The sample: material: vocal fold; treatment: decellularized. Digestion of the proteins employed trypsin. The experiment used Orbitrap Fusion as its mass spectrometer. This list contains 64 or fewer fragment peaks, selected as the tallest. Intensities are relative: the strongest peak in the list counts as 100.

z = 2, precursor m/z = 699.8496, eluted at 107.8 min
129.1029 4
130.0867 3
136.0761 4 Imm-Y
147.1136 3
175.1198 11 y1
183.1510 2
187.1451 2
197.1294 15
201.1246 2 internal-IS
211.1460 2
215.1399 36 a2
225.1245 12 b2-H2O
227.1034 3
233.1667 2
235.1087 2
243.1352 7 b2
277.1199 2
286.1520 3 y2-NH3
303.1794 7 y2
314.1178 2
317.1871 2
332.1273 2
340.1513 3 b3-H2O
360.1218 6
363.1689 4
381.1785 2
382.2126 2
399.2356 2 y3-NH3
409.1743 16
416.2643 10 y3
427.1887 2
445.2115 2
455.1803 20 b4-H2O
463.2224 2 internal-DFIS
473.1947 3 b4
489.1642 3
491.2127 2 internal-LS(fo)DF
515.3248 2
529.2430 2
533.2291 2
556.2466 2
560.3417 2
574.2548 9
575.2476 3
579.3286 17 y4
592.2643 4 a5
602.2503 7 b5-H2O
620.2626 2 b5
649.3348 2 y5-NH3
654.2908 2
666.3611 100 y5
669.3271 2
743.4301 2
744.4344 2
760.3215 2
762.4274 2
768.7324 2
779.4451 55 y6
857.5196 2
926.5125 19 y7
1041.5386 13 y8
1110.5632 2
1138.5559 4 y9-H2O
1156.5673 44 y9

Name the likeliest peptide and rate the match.
ELS(fo)DFISYLQR
Estimated probability: 90%

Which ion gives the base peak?
That peak, m/z 666.3611, is y5: the last 5 residues (SYLQR), charge 1+.

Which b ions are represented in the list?
b2, b4 and b5.